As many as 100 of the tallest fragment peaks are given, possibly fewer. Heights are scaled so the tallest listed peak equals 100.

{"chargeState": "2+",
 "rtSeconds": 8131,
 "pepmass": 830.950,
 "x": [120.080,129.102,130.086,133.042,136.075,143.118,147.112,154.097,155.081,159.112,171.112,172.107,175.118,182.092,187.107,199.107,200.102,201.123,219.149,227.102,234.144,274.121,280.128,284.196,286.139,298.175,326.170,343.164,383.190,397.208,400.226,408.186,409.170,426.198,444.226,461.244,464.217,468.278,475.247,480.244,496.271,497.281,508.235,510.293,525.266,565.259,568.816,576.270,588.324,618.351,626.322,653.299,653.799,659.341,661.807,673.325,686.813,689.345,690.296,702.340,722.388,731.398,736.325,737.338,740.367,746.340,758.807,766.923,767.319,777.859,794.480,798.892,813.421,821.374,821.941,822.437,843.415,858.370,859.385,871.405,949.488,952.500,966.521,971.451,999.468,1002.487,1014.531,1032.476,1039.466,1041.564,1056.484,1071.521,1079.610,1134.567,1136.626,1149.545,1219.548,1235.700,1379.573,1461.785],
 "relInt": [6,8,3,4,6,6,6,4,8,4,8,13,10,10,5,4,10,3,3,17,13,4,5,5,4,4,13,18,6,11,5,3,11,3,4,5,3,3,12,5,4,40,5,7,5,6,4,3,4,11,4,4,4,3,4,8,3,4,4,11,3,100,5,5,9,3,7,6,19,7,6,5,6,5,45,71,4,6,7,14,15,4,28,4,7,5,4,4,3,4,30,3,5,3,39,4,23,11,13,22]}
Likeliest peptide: QAPEVGIGDK[Carbamidomethyl]VLYSK
Match confidence: likely
Fragment annotation: 147.112 -> y1, 234.144 -> y2, 397.208 -> y3, 510.293 -> y4, 794.480 -> y6, 966.521 -> y8, 1079.610 -> y9, 1136.626 -> y10, 568.816 -> y10^2, 1235.700 -> y11, 618.351 -> y11^2, 1461.785 -> y13, 731.398 -> y13^2, 766.923 -> y14^2, 200.102 -> b2, 426.198 -> b4, 525.266 -> b5, 129.102 -> y1-H2O, 130.086 -> y1-NH3, 949.488 -> y8-NH3, 475.247 -> y8-NH3^2, 722.388 -> y13-H2O^2, 182.092 -> b2-H2O, 280.128 -> b3-NH3, 408.186 -> b4-H2O, 409.170 -> b4-NH3, 508.235 -> b5-NH3, 565.259 -> b6-NH3, 1134.567 -> b11-NH3, 172.107 -> a2, 821.941 -> parent-H2O^2, 822.437 -> parent-NH3^2, 143.118 -> internal GI-CO, 171.112 -> internal GI, 199.107 -> internal PE-CO, 227.102 -> internal PE, 286.139 -> internal EVG, 326.170 -> internal PEV, 383.190 -> internal PEVG, 496.271 -> internal PEVGI, 136.075 -> imm(Y)

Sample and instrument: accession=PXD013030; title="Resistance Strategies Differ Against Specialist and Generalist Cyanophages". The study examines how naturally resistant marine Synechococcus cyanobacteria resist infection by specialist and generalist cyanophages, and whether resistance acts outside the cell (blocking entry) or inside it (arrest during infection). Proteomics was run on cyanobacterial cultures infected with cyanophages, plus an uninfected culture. Conditions of this sample: organism: Synechococcus; treatment: cyanophage infection. Proteolysis was carried out with trypsin. Fragmentation by HCD; spectra measured on Q Exactive.